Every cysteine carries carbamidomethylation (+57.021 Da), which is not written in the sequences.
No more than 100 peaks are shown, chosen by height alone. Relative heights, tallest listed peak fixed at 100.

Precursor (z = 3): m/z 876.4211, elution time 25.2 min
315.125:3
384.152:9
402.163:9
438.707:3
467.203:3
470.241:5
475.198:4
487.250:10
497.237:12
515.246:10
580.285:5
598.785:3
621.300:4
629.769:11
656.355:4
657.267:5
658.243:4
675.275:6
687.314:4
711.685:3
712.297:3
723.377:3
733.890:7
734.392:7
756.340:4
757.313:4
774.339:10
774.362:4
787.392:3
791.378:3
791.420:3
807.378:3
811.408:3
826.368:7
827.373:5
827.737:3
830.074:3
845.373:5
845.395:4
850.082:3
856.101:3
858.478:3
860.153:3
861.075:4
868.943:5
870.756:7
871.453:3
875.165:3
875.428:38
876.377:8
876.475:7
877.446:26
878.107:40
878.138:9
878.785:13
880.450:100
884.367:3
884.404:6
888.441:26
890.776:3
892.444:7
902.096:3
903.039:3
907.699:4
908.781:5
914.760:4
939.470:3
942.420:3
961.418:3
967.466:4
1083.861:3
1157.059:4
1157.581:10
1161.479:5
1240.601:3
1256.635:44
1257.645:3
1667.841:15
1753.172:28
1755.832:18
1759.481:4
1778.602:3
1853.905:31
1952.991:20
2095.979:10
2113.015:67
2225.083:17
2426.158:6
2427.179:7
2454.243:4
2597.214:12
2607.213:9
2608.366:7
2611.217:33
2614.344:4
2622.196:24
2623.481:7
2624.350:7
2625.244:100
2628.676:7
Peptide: AENSICVADSNPLPYQNVTNHVGK
Conf.: 90%
PTMs: only the fixed ones; Elemental formula: C111H175N33O39S; Calculated mass: 2626.2446 Da; Precursor mass error: -1.2 ppm; Explained intensity: 30%; Backbone bonds with an ion: 10 of 23; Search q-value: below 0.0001; Protein match: Wings apart-like protein homolog (Wapl, Q65Z40); Observed mass: 2626.241 Da; Residues whose order the peaks leave open: A1-N3, S10-N11, P12-L13, Y15-K24
Ion assignments: 315.125 [b3], 384.152 [b4-H2O], 402.163 [b4], 475.198 [internal NSIC], 487.250 [a5], 497.237 [b5-H2O], 515.246 [b5], 580.285 [y10²⁺], 657.267 [b6-H2O], 658.243 [b6-NH3], 675.275 [b6], 733.890 [y13²⁺], 734.392 [y13²⁺ iso1], 756.340 [b7-H2O], 757.313 [b7-NH3], 774.339 [b7], 845.373 [b8], 870.756 [p-NH3³⁺], 1157.059 [y21²⁺], 1161.479 [b11], 1256.635 [y11], 1257.645 [y11 iso1], 1667.841 [y15], 1853.905 [y17], 1952.991 [y18], 2095.979 [y19-NH3], 2113.015 [y19]

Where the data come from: Organism(s): Mus musculus. Conditions of this sample: material: bone marrow myeloma cells; treatment: immunoprecipitation with anti-YBX1 antibody; extract: YBX1 immunoprecipitate, in-gel trypsin digest. Digestion protease: trypsin. Acquired on Q Exactive HF with CID.